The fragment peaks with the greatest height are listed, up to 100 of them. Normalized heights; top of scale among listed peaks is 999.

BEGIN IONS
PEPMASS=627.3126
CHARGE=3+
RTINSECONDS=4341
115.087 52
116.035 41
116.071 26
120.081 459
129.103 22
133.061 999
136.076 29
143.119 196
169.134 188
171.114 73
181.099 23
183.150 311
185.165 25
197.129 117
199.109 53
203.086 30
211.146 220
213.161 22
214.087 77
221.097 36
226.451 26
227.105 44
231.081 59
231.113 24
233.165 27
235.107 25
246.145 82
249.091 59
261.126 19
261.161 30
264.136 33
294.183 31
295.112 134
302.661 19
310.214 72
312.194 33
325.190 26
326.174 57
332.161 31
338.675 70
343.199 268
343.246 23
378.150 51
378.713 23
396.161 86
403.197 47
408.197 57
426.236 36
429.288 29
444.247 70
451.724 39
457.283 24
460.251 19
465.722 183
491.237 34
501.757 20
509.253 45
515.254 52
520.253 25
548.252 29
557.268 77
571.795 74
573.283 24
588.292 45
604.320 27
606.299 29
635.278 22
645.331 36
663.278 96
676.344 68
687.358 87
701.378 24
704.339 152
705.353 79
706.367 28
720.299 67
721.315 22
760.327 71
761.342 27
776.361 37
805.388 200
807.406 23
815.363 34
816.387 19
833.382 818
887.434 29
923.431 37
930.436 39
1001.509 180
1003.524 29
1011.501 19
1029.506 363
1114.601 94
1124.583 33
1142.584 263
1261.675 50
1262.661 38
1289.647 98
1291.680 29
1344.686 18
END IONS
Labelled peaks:
  133.061 y(1)+ +N
  246.145 y(2)+ +L
  343.199 y(3)+ +P
  444.247 y(4)+ +T
  171.114 b(2)+ +GI
  557.268 b(5)+ +DRD
  704.339 b(6)+ +F
  833.382 b(7)+ +E
  930.436 b(8)+ +P
  465.722 b(8)++
  1029.506 b(9)+ +V
  515.254 b(9)++
  1142.584 b(10)+ +L
  571.795 b(10)++
  1289.647 b(11)+ +F
  645.331 b(11)++
  116.035 y(1)-NH3+
  325.190 y(3)-H2O+
  326.174 y(3)-NH3+
  426.236 y(4)-H2O+
  815.363 b(7)-H2O+
  1011.501 b(9)-H2O+
  1124.583 b(10)-H2O+
  143.119 a(2)+
  676.344 a(6)+
  805.388 a(7)+
  1001.509 a(9)+
  1114.601 a(10)+
  169.134 internal-PV-CO
  181.099 internal-TP-H2O
  183.150 internal-PL-CO
  185.165 internal-VL-CO
  197.129 internal-PV
  199.109 internal-TP
  211.146 internal-PL
  213.161 internal-VL
  221.097 internal-M[+15.9949]T-CO
  227.105 internal-EP
  231.081 internal-M[+15.9949]T-H2O
  233.165 internal-LF-CO
  249.091 internal-M[+15.9949]T
  261.161 internal-LF
  294.183 internal-TPL-H2O
  295.112 internal-FM[+15.9949]
  310.214 internal-PVL
  312.194 internal-TPL
  378.150 internal-FM[+15.9949]T-H2O
  396.161 internal-FM[+15.9949]T
  408.197 internal-LFM[+15.9949]
  457.283 internal-PVLF
  548.252 internal-RDFE
  604.320 internal-PVLFM[+15.9949]
  120.081 F immonium
Best candidate: GIDRDFEPVLFM[+15.9949]TPLN
Confidence in the match: 99%
Formula: C85H130N20O26S; Theoretical neutral mass: 1878.9186 Da; Precursor error: -1.4 ppm; Cleavages seen: 12 of 15

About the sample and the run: Digested with trypsin. The peptide ions were fragmented by HCD.